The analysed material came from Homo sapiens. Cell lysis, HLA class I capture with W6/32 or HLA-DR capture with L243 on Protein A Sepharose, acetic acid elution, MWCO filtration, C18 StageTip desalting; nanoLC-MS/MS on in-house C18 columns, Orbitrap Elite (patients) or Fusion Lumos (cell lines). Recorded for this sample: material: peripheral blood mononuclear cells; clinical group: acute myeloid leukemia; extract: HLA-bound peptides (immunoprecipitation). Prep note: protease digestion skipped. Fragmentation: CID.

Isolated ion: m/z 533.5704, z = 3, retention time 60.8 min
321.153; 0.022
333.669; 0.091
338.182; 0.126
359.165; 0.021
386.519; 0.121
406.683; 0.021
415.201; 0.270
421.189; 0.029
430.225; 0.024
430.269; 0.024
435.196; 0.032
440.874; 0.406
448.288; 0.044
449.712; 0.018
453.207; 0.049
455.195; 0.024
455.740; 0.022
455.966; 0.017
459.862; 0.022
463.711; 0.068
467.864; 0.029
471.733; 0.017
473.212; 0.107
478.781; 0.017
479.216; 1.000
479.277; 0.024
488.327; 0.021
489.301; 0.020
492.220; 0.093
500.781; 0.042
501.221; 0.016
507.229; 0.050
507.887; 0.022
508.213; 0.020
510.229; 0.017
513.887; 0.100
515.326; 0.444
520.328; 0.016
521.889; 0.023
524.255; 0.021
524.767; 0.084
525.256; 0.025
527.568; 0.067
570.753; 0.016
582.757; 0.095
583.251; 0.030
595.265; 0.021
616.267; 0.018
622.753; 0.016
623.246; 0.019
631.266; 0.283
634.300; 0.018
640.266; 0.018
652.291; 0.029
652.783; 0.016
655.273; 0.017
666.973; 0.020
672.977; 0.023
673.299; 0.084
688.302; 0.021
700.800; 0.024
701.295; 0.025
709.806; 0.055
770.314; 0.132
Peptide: YDRGYDRGYDRY
Certainty: 99%
Could also be: n/a
Modifications: none
Formula: C70H95N21O23
Calculated monoisotopic mass: 1597.6910 Da
Share of listed intensity explained: 62%
Bonds covered: 10 of 11
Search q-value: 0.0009
Fragment annotation:
y2+ 338.18
y3+ 453.21
y4+ 616.27
y5+ 673.30
y6++ 415.20
y9++ 582.76
y10+++ 440.87
y11+++ 479.22
b3+ 435.20
b4+ 492.22
b5+ 655.27
b6+ 770.31
b7++ 463.71
b10++ 631.27
y2-NH3+ 321.15
y6-NH3++ 406.68
y10-NH3++ 652.29
y11-NH3++ 709.81
b7-NH3++ 455.20
b10-NH3++ 622.75
b11-NH3++ 700.80
prec-H2O+++ 527.57